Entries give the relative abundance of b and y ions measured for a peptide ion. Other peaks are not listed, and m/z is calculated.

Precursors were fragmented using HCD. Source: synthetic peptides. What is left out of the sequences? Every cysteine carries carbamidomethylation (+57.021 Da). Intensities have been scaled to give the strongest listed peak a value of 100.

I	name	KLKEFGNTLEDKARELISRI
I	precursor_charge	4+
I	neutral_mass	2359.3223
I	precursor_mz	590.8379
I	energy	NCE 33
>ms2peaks
132.102 | 11.00 (y1),
242.186 | 11.00 (b2),
375.235 | 5.00 (y3),
409.232 | 2.00 (b7^2),
459.756 | 3.00 (b8^2),
479.296 | 3.00 (y8^2),
481.616 | 6.00 (y12^3),
488.319 | 2.00 (y4),
515.298 | 10.00 (y13^3),
543.343 | 31.01 (y9^2),
572.320 | 6.00 (y15^3),
600.857 | 36.01 (y10^2),
621.343 | 5.00 (y16^3),
638.333 | 3.00 (b11^2),
665.378 | 100.00 (y11^2),
703.414 | 8.00 (b6),
707.055 | 27.00 (y18^3),
721.920 | 48.00 (y12^2),
744.750 | 13.00 (y19^3),
772.444 | 24.00 (y13^2),
817.457 | 10.00 (b7),
829.465 | 8.00 (y14^2),
857.976 | 9.00 (y15^2),
918.504 | 7.00 (b8),
931.510 | 13.00 (y16^2),
996.031 | 9.00 (y17^2)

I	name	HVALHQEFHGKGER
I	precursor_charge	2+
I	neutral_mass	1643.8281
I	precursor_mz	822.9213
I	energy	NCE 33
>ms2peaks
175.119 | 15.00 (y1),
237.135 | 66.99 (b2),
308.172 | 41.99 (b3),
361.183 | 13.00 (y3),
421.256 | 36.01 (b4),
489.278 | 7.00 (y4),
546.299 | 22.00 (y5),
558.315 | 14.00 (b5),
612.797 | 30.00 (y10^2),
669.339 | 13.00 (y11^2),
683.358 | 18.01 (y6),
686.373 | 11.00 (b6),
704.858 | 100.00 (y12^2),
754.392 | 35.01 (y13^2),
815.416 | 10.00 (b7),
830.427 | 22.00 (y7),
959.469 | 29.00 (y8),
962.484 | 7.00 (b8),
1087.528 | 52.00 (y9),
1099.543 | 8.00 (b9),
1156.565 | 3.00 (b10),
1224.587 | 74.02 (y10),
1284.660 | 6.00 (b11),
1337.671 | 35.01 (y11),
1408.708 | 75.98 (y12),
1470.724 | 6.00 (b13),
1507.776 | 6.00 (y13)

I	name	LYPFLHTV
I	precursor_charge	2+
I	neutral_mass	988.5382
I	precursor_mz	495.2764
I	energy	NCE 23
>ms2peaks
118.086 | 3.00 (y1),
219.134 | 2.00 (y2),
277.155 | 28.00 (b2),
356.193 | 5.00 (y3),
357.203 | 100.00 (y6^2),
438.734 | 4.00 (y7^2),
469.277 | 3.00 (y4),
616.345 | 4.00 (y5),
713.398 | 96.00 (y6),
876.461 | 1.00 (y7)

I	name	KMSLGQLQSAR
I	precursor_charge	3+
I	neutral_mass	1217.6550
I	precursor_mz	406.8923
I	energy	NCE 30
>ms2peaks
175.119 | 30.00 (y1),
231.127 | 2.00 (y4^2),
246.156 | 10.00 (y2),
259.144 | 4.00 (b5^2),
260.143 | 7.00 (b2),
333.188 | 75.98 (y3),
347.175 | 7.00 (b3),
460.259 | 15.00 (b4),
461.247 | 100.00 (y4),
517.280 | 18.99 (b5),
574.331 | 43.99 (y5),
645.339 | 37.99 (b6),
758.423 | 7.00 (b7),
759.411 | 4.00 (y7)

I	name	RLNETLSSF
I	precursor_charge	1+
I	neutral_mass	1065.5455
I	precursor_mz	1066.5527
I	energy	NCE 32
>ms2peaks
253.118 | 10.00 (y2),
270.192 | 28.00 (b2),
340.150 | 12.00 (y3),
384.235 | 25.00 (b3),
513.278 | 100.00 (b4),
614.326 | 31.01 (b5),
727.410 | 24.00 (b6),
814.442 | 30.00 (b7),
901.474 | 56.98 (b8)

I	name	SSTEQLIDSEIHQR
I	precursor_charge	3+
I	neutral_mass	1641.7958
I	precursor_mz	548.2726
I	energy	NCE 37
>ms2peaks
175.071 | 18.01 (b2),
175.119 | 18.99 (y1),
220.622 | 9.00 (y3^2),
276.119 | 1.00 (b3),
277.164 | 6.00 (y4^2),
303.178 | 28.00 (y2),
341.685 | 2.00 (y5^2),
385.201 | 20.00 (y6^2),
405.162 | 1.00 (b4),
440.236 | 49.00 (y3),
442.715 | 26.00 (y7^2),
499.257 | 22.00 (y8^2),
553.320 | 32.01 (y4),
555.799 | 10.00 (y9^2),
619.828 | 3.00 (y10^2),
646.304 | 2.00 (b6),
682.363 | 17.00 (y5),
684.349 | 2.00 (y11^2),
769.395 | 52.00 (y6),
884.422 | 100.00 (y7),
997.506 | 47.00 (y8),
1110.590 | 18.99 (y9),
1238.649 | 2.00 (y10)

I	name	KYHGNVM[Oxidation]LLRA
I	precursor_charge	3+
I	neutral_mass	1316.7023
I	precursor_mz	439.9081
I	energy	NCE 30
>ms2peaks
215.116 | 2.00 (b3^2),
236.666 | 2.00 (y4^2),
243.627 | 2.00 (b4^2),
246.156 | 12.00 (y2),
292.166 | 3.00 (b2),
300.648 | 16.00 (b5^2),
310.183 | 7.00 (y5^2),
350.182 | 24.00 (b6^2),
359.240 | 50.98 (y3),
359.718 | 12.00 (y6^2),
423.700 | 15.00 (b7^2),
429.224 | 10.00 (b3),
472.324 | 100.00 (y4),
480.242 | 3.00 (b8^2),
486.246 | 5.00 (b4),
513.779 | 11.00 (y9^2),
595.311 | 7.00 (y10^2),
600.289 | 15.00 (b5),
614.835 | 2.00 (b10^2),
619.360 | 45.00 (y5),
699.357 | 13.00 (b6),
718.428 | 5.00 (y6),
846.393 | 3.00 (b7),
889.492 | 5.00 (y8)

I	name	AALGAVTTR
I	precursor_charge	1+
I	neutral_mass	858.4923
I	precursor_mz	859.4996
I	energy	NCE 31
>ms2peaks
175.119 | 100.00 (y1),
256.166 | 16.00 (b3),
276.167 | 13.00 (y2),
313.187 | 25.00 (b4),
377.214 | 6.00 (y3),
384.224 | 68.99 (b5),
483.293 | 36.01 (b6),
584.340 | 17.00 (b7),
604.341 | 6.00 (y6),
685.388 | 9.00 (b8)